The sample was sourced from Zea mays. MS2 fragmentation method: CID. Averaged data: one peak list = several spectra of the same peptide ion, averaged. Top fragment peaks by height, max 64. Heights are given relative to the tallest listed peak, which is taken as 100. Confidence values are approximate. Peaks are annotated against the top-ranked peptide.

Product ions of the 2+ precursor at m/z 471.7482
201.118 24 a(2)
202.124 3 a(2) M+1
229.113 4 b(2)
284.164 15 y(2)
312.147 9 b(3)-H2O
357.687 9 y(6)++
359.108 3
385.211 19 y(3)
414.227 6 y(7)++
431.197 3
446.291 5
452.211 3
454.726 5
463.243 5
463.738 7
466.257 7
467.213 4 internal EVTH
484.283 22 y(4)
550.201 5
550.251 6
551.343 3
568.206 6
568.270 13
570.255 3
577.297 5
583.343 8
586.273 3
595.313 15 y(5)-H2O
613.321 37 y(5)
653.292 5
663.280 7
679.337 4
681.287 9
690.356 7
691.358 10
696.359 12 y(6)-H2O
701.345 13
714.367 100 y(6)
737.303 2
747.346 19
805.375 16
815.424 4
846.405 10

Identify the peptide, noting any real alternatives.
DLTEVTHK [confident]

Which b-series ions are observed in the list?
b2.

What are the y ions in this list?
y2, y3, y4, y5, y6 and y7.